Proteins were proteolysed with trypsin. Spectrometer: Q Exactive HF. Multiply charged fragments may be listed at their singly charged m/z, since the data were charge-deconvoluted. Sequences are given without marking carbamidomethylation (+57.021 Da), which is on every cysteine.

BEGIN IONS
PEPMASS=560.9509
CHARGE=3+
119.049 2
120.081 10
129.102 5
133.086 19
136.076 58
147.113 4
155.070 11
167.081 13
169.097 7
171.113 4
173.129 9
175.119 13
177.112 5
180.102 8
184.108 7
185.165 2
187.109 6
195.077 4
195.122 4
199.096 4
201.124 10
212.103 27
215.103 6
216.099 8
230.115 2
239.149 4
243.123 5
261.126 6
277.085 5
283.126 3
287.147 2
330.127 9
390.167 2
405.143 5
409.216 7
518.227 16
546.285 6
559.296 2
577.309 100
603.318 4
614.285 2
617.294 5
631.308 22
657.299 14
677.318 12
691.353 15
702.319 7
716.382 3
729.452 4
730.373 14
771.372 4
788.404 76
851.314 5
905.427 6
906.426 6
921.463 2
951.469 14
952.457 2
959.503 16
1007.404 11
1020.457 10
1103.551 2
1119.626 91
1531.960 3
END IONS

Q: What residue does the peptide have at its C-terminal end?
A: Arginine, written R.

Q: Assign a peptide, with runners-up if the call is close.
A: LM[+15.9949]EQLVYPNPAAYR
How sure: 0.99
Next best: none found

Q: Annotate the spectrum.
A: y5 (577.31), y7 (788.40), imm Y (136.08), internal-PN (212.10), b5 (631.31), b4 (518.23), y6 (691.35), b6 (730.37), y8 (951.47), y1 (175.12), internal-PN-CO (184.11), internal-PA (169.10), y3 (409.22), b2 (261.13), internal-M[+15.9949]EQ (405.14), internal-M[+15.9949]E (277.09), a5 (603.32), y7-NH3 (771.37), b5-NH3 (614.29), b3 (390.17)